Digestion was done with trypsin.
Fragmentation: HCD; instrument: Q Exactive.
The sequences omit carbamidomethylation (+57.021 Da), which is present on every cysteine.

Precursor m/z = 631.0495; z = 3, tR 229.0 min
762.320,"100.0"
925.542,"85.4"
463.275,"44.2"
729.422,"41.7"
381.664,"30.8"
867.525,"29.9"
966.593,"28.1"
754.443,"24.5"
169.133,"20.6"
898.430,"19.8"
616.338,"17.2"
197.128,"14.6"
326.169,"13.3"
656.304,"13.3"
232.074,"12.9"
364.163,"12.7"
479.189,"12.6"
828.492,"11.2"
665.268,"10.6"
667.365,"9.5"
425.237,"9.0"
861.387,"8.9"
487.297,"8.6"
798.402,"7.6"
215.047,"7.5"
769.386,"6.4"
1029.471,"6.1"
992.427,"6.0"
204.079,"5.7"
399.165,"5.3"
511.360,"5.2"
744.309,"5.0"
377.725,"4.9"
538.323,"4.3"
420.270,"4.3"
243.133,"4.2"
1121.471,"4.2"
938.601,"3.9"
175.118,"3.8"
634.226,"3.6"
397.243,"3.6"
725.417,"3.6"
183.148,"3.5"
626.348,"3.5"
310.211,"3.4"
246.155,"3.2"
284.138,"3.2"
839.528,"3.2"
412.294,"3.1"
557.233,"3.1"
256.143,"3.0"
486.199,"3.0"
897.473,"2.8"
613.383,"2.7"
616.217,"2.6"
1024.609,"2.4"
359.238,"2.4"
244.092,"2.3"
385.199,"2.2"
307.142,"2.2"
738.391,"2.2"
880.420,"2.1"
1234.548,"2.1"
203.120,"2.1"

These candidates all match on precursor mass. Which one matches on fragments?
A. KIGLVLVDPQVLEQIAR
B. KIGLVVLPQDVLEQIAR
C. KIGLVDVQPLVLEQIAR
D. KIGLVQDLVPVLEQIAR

Answer: D

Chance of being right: 0.99
What each peak is: 169.133 = int VP-CO | 175.118 = y1 | 197.128 = int VP | 243.133 = int LE | 244.092 = int QD | 246.155 = y2 | 310.211 = int LVP | 359.238 = y3 | 377.725 = b7 2+ | 412.294 = b4 | 425.237 = int DLVP | 463.275 = y8 2+ | 487.297 = y4 | 511.360 = b5 | 616.338 = y5 | 729.422 = y6 | 754.443 = b7 | 828.492 = y7 | 839.528 = a8 | 867.525 = b8 | 925.542 = y8 | 938.601 = a9 | 966.593 = b9 | 1024.609 = y9
Probable co-eluting peptide: ACPLDVLEMVPWDGCK (3+), giving 232.074 = b2 | 307.142 = y2 | 364.163 = y3 | 479.189 = y4 | 557.233 = b5 | 656.304 = b6 | 665.268 = y5 | 762.320 = y6 | 769.386 = b7 | 861.387 = y7 | 898.430 = b8 | 992.427 = y8 | 1029.471 = b9 | 1121.471 = y9 | 1234.548 = y10